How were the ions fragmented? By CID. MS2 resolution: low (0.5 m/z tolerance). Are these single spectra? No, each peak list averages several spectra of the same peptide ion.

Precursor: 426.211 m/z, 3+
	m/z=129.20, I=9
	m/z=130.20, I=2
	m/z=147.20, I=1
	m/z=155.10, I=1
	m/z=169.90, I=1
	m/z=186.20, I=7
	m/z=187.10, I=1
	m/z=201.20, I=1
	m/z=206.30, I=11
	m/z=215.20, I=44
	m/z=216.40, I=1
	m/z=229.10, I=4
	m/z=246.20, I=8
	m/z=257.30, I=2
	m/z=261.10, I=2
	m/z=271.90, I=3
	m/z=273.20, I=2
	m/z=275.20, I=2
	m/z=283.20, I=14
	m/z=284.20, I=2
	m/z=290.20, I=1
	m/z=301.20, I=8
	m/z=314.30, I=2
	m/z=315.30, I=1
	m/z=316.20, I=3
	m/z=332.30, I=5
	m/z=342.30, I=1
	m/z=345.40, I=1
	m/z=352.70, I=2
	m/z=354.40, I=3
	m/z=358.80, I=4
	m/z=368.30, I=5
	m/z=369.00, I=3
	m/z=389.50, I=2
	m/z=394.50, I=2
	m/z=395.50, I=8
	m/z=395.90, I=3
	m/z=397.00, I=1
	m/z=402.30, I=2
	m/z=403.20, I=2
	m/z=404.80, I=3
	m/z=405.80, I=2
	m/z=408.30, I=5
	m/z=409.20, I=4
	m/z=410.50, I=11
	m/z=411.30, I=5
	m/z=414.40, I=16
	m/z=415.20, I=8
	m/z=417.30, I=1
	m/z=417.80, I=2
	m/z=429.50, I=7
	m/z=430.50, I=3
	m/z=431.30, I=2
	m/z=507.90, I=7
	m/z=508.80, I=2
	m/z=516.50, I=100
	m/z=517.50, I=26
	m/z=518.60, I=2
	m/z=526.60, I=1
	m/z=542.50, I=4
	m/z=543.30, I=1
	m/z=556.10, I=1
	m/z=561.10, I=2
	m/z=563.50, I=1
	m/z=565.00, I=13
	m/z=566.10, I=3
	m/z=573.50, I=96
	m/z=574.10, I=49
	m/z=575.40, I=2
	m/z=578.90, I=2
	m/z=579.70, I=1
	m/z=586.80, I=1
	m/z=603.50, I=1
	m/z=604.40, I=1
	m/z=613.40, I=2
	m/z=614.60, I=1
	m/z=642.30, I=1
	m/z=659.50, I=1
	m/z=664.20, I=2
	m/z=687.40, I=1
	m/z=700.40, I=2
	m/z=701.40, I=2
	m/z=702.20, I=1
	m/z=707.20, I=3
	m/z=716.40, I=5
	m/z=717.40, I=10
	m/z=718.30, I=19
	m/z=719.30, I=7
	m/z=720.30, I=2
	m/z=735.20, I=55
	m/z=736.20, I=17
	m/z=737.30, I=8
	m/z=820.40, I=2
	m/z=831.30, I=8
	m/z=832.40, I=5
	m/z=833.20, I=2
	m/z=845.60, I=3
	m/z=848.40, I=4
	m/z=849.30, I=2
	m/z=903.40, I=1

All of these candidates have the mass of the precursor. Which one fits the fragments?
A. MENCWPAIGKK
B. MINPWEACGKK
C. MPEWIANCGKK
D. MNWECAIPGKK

Candidate D, MNWECAIPGKK. b and y ions that find a matching peak: 11 for A, 9 for B, 6 for C and 19 for D.

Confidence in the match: 0.99
Peak identities:
y2 275.20
y3 332.30
y4 429.50
y4^2+ 215.20
y5 542.50
y5^2+ 271.90
y6 613.40
y7 716.40
y7^2+ 358.80
y8 845.60
y9^2+ 516.50
y10^2+ 573.50
b2 246.20
b6 735.20
b6^2+ 368.30
b7 848.40
y1-H2O 129.20
b2-NH3 229.10
b6-H2O 717.40
b6-NH3 718.30
b7-NH3 831.30
y8-H2O^2+ or b3-H2O 414.40
b6-NH3 13C 719.30
b6 13C 736.20
b7-NH3 13C 832.40
b7 13C 849.30